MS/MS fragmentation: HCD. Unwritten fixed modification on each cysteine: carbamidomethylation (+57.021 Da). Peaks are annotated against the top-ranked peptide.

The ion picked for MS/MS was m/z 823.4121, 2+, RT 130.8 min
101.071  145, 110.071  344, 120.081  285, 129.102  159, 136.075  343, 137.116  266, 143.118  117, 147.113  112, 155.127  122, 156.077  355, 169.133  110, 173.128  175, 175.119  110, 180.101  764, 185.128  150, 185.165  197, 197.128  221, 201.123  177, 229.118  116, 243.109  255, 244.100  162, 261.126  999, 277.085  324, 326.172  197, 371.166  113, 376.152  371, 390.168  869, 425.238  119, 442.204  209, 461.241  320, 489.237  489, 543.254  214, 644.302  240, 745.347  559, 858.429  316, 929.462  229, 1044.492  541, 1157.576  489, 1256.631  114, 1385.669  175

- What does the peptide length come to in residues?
  Its length is 15 residues.

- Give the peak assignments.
  * 156.077 = y1
* 243.109 = y2
* 371.166 = y3
* 442.204 = y4
* 543.254 = y5
* 644.302 = y6
* 745.347 = y7
* 858.429 = y8
* 929.462 = y9
* 1044.492 = y10
* 1157.576 = y11
* 1256.631 = y12
* 1385.669 = y13
* 261.126 = b2
* 390.168 = b3
* 489.237 = b4
* 197.128 = b2-CH4SO
* 326.172 = b3-CH4SO
* 425.238 = b4-CH4SO
* 461.241 = a4
* 185.128 = AI internal
* 201.123 = EV-CO internal
* 229.118 = EV internal
* 277.085 = M[+15.9949]E internal
* 376.152 = M[+15.9949]EV internal
* 101.071 = imm(Q)
* 110.071 = imm(H)

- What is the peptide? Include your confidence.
  IM[+15.9949]EVIDAITTTAQSH
Posterior probability: 0.99

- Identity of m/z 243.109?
  The annotation at m/z 243.109 is y2, which stands for the last 2 residues (SH), charge 1+.

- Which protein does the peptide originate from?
  ATP-dependent 6-phosphofructokinase, liver type (PFKL, P17858), residues 185 to 199.